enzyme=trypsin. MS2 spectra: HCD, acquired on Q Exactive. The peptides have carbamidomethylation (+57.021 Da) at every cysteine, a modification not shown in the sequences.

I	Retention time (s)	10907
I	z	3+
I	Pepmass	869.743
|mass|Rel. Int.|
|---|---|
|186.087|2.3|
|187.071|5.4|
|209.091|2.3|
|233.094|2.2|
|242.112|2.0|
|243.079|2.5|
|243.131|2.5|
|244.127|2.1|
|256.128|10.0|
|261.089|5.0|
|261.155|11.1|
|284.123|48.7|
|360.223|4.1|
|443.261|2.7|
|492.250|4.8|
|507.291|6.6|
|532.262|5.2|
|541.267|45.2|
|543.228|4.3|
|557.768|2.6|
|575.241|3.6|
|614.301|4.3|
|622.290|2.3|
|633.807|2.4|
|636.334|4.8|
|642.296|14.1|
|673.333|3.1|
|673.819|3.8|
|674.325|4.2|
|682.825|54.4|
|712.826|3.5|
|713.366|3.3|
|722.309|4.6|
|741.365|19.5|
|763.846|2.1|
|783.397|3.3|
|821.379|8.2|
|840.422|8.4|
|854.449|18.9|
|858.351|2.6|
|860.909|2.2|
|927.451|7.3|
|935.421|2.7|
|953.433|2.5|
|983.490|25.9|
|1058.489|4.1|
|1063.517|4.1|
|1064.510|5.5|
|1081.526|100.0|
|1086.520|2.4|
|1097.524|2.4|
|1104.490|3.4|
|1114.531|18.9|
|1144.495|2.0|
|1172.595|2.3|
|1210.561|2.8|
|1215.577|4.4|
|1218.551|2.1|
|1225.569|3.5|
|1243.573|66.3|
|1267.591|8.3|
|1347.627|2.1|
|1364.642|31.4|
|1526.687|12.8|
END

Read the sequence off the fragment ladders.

In neutral form, the 3+ precursor at m/z 869.743 has a mass of 2606.207 Da.

y series read C-terminus first; origin at water plus a proton (19.018):
y2 261.155: +242.137 = a mass that would fit E + L/I, or K + N
y3 360.223: +99.068 = V
y4 507.291: +147.068 = F
y5 636.334: +129.043 = E
y6 783.397: +147.063 = F
y7 840.422: +57.025 = G
y8 927.451: +87.029 = S
y10 1081.526: +154.075 = a mass that would fit G + P
y11 1210.561: +129.035 = E
y12 1267.591: +57.030 = G
y13 1364.642: +97.051 = P
Gap from the last y ion to MH+: 1242.57 = unidentified residues

b series read N-terminus first; origin at a proton (1.007):
b2 186.087: +185.080 = a mass that would fit A + N, or G + Q
b 543.228: +357.141 = unidentified residues
b 642.296: +99.068 = V
b 741.365: +99.069 = V
b 854.449: +113.084 = L/I
b 983.490: +129.041 = E
b 1114.531: +131.041 = M
b 1243.573: +129.042 = E
b 1526.687: +283.114 = a mass that would fit P + W

These singly charged ions give only part of the sequence: <gap 185.080><gap 357.141>VVLEMEPGE<gap 154.075>SGFEFV<gap 242.137>. L is written for L/I.

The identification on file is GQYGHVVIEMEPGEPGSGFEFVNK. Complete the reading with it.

Gap 185.080 -> GQ (185.080)
Gap 357.141 -> YGH (357.144)
Gap 154.075 -> PG (154.074)
Gap 242.137 -> NK (242.138)
Calculated mass 2606.211 Da; observed 2606.207 Da.

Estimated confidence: secure, 99%
Ion assignments: {"b2": 186.087, "internal GE": 187.071, "internal EM-CO": 233.094, "internal PGS": 242.112, "internal EM-H2O": 243.079, "internal IE": 243.131, "y2-NH3": 244.127, "internal EM": 261.089, "y2": 261.155, "internal EPG": 284.123, "y3": 360.223, "b9^2": 492.250, "y4": 507.291, "y10-H2O^2": 532.262, "y10^2": 541.267, "b5": 543.228, "b10^2": 557.768, "internal PGSGFE": 575.241, "a6": 614.301, "b11^2": 622.290, "y5": 636.334, "b6": 642.296, "y13-H2O^2": 673.819, "y13-H2O^2 13C": 674.325, "y13^2": 682.825, "a7": 713.366, "b7": 741.365, "b14^2": 763.846, "y6": 783.397, "y7": 840.422, "b8": 854.449, "y8": 927.451, "b9": 983.490, "y10-H2O": 1063.517, "y10-NH3": 1064.510, "y10": 1081.526, "b10": 1114.531, "y11": 1210.561, "a11": 1215.577, "b11-H2O": 1225.569, "b11": 1243.573, "y12": 1267.591, "y13-NH3": 1347.627, "y13": 1364.642, "b14": 1526.687}